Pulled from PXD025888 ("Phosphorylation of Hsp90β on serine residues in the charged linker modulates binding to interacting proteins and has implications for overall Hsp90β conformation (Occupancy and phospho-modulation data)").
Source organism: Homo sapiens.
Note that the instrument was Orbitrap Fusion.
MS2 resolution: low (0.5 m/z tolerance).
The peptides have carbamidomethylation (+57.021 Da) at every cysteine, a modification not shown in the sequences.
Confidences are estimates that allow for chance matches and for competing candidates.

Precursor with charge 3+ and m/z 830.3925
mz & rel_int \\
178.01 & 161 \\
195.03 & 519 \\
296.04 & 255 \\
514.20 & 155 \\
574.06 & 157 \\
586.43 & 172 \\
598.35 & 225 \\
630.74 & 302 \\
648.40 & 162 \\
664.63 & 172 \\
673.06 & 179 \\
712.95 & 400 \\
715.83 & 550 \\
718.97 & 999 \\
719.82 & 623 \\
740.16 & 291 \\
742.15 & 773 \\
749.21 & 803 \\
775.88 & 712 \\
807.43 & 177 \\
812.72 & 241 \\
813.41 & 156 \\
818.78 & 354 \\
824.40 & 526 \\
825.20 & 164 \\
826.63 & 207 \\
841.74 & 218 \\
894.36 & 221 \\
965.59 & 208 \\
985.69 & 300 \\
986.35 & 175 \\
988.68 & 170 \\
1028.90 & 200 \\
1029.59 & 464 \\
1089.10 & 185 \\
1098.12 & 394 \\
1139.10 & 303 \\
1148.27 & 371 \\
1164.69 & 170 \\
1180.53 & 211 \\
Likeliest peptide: GHTHSSAEHDK(+8.01)NQSAK(+8.01)EDVTER(+10.01)
ID confidence: almost certain
Elemental formula: C80[13C]18H155N27[15N]8O40 | Monoisotopic mass: 2488.1537 Da | Bond coverage: 10 of 21 | Protein: Sex comb on midleg-like protein 2 (SCML2, Q9UQR0) | Neutral mass: 2488.156 Da | Residues whose order the peaks leave open: G1-H2, H4-S5, S6-E8, H9-D10, Q13-S14, K16-D18, V19-R22
Marked peaks: 178.01 [b2-NH3]; 195.03 [b2]; 296.04 [b3]; 514.20 [y4]; 598.35 [b11^2]; 715.83 [y12^2]; 807.43 [b8]; 824.40 [p-H2O^3]; 841.74 [y14^2]; 894.36 [y7]; 965.59 [y8]; 985.69 [y17^2]; 988.68 [b18^2]; 1028.90 [y18^2 or b19-H2O^2]; 1148.27 [y20^2]; 1180.53 [y10]